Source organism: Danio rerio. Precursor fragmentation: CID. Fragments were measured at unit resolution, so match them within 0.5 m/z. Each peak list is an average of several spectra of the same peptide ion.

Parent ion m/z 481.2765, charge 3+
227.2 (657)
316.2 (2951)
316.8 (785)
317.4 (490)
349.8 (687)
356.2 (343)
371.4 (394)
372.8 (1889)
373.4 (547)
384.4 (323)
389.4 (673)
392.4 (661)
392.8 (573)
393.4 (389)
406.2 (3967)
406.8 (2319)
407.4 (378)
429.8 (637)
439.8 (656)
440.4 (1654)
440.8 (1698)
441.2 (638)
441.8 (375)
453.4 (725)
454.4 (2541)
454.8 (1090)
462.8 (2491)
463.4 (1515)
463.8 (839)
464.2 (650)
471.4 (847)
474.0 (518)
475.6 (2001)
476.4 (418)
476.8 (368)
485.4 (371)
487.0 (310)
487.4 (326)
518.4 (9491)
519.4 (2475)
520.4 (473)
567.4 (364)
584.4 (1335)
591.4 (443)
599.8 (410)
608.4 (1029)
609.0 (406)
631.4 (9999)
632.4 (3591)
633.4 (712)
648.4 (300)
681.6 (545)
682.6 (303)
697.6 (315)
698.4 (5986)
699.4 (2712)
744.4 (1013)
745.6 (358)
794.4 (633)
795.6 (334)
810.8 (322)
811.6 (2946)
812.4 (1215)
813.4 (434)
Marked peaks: 389.4 [y3+], 518.4 [y4+], 631.4 [y5+], 316.2 [y5++], 744.4 [y6+], 372.8 [y6++], 608.4 [y10++], 227.2 [b2+], 356.2 [b3+], 471.4 [b4+], 584.4 [b5+], 698.4 [b6+], 811.6 [b7+], 406.2 [b7++], 462.8 [b8++], 475.6 [parent-H2O+++], 519.4 [y4+ 13C], 632.4 [y5+ 13C], 699.4 [b6+ 13C], 745.6 [y6+ 13C], 812.4 [b7+ 13C]
Top candidate: IIEDLNILEELK (high, 99%)
Mods: none | Elemental formula: C65H112N14O22 | Theoretical neutral mass: 1440.8076 Da | Share of listed intensity explained: 67%